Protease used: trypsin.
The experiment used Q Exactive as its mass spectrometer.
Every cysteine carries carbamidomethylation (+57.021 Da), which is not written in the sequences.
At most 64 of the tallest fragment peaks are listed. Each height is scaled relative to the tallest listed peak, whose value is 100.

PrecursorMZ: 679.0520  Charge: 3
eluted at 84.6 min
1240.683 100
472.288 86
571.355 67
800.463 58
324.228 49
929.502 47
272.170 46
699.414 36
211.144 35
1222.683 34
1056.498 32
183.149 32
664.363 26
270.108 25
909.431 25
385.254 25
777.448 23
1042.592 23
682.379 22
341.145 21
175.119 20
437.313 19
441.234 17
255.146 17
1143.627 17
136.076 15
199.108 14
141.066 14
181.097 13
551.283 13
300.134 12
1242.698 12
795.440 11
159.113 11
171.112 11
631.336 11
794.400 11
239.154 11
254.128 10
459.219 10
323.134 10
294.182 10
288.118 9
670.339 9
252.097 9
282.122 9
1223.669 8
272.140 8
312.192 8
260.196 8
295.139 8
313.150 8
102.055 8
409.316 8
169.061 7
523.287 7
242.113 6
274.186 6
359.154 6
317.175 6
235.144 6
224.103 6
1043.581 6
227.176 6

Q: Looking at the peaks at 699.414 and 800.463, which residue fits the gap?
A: For a gap of 101.049, the match is threonine (T), with residue mass 101.048.

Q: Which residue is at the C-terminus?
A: Arginine, written R.

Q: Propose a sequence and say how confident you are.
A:
1. EGTAPILLPTLETQVSLPR 99%

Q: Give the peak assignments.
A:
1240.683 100 y11
472.288 86 y4
571.355 67 y5
800.463 58 y7
324.228 49 internal PIL
929.502 47 y8
272.170 46 y2
699.414 36 y6
211.144 35 internal PI
1222.683 34 y11-H2O
1056.498 32 unknown
183.149 32 internal PI-CO
664.363 26 b7-H2O
270.108 25 b3-H2O
909.431 25 unknown
385.254 25 y3
777.448 23 b8-H2O
1042.592 23 y9
682.379 22 b7
341.145 21 b4-H2O
175.119 20 y1
437.313 19 internal PILL
441.234 17 internal PTLE
255.146 17 y2-NH3
1143.627 17 y10
136.076 15 unknown
199.108 14 internal PT
141.066 14 unknown
181.097 13 internal PT-H2O
551.283 13 b6-H2O
300.134 12 unknown
1242.698 12 unknown
795.440 11 unknown
159.113 11 unknown
171.112 11 internal PT-CO
631.336 11 unknown
794.400 11 unknown
239.154 11 unknown
254.128 10 unknown
459.219 10 unknown
323.134 10 unknown
294.182 10 internal LPT-H2O
288.118 9 b3
670.339 9 internal PTLETQ
252.097 9 unknown
282.122 9 unknown
1223.669 8 y11-NH3
272.140 8 unknown
312.192 8 internal LPT
260.196 8 unknown
295.139 8 unknown
313.150 8 unknown
102.055 8 a1
409.316 8 unknown
169.061 7 b2-H2O
523.287 7 unknown
242.113 6 unknown
274.186 6 unknown
359.154 6 b4
317.175 6 unknown
235.144 6 unknown
224.103 6 unknown
1043.581 6 unknown
227.176 6 internal IL

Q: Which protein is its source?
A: Glycerol-3-phosphate dehydrogenase (Gpo3, Q8MR87), residues 292 to 310.

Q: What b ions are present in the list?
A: b3, b4 and b7.

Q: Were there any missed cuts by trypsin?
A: No site was missed.